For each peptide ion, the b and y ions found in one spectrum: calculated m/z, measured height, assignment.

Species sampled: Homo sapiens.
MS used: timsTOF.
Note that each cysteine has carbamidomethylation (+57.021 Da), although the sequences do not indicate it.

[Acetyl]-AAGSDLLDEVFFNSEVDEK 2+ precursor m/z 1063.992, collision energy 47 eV
242.114 85 b3
276.155 33 y2
329.146 42 b4
391.182 69 y3
444.173 71 b5
490.251 57 y4
557.257 68 b6
619.293 75 y5
670.341 98 b7
706.325 65 y6
785.368 42 b8
820.368 25 y7
914.410 42 b9
967.437 100 y8
1013.479 87 b10
1114.505 41 y9
1160.547 40 b11
1307.615 25 b12
1342.616 45 y11
1457.643 35 y12
1508.690 35 b14
1570.727 46 y13

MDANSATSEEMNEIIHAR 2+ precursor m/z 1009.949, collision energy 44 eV
246.156 68 y2
383.215 83 y3
519.187 49 b5
590.224 100 b6
691.272 79 b7
738.426 74 y6
907.346 31 b9
1112.552 27 y9
1429.674 21 y12

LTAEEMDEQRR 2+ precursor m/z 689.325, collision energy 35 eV
415.219 34 b4
459.279 67 y3
544.261 16 b5
588.321 76 y4
790.329 36 b7
834.389 42 y6
963.431 22 y7
1163.511 100 y9
1203.531 19 b10

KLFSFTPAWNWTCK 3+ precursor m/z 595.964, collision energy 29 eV
307.143 22 y2
408.191 84 y3
476.287 84 b4
483.219 45 y7++
531.745 69 y8++
539.790 40 b9++
594.270 78 y4
623.355 43 b5
708.313 100 y5
724.403 84 b6
892.493 26 b8
894.393 43 y6
1062.483 23 y8
1078.572 30 b9
1163.530 27 y9
1192.615 44 b10

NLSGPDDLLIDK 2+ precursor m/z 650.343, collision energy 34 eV
228.134 45 b2
315.166 43 b3
372.188 55 b4
488.308 16 y4
601.392 39 y5
716.419 100 y6
928.499 24 y8
985.520 21 y9
1038.547 31 b10
1072.552 56 y10
1185.636 21 y11

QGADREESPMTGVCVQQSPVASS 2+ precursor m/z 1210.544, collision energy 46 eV
460.240 47 y5
675.331 51 y7
803.389 100 y8
873.370 40 b8
1062.488 62 y10
1202.511 58 b11
1634.751 29 y16

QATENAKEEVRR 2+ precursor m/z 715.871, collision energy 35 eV
430.193 100 b4
430.288 61 y3
559.331 58 y4
816.469 38 y6
887.506 85 y7
1100.522 31 b10
1256.623 36 b11
1302.676 48 y11

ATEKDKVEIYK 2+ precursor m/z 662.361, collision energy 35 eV
310.176 81 y2
423.260 77 y3
545.257 100 b5
552.303 68 y4
651.371 97 y5
673.352 34 b6
772.420 54 b7
779.466 25 y6
894.493 53 y7
901.463 100 b8
1014.547 47 b9
1022.588 97 y8
1151.631 31 y9
1177.610 32 b10

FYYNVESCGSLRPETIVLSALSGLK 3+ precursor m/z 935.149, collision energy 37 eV
311.139 24 b2
474.202 30 b3
588.245 24 b4
588.372 17 y6
675.404 14 y7
687.314 72 b5
738.832 18 b12++
742.446 65 y14++
788.488 41 y8
798.988 36 y15++
816.356 18 b6
871.015 100 y17++
887.556 33 y9
903.388 16 b7
951.030 27 y18++
958.946 8 b16++
994.546 46 y19++
1008.480 17 b17++
1059.067 58 y20++
1065.022 29 b18++
1101.688 18 y11
1108.538 33 b19++
1108.601 16 y21++
1165.623 21 y22++
1200.599 17 b21++
1207.472 21 b10
1247.155 45 y23++
1320.557 17 b11
1327.783 19 y13

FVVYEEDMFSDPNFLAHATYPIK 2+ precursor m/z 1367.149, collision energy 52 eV
357.250 68 y3
829.457 100 y7
900.494 90 y8
1013.428 65 b8
1371.742 99 y12
1486.769 38 y13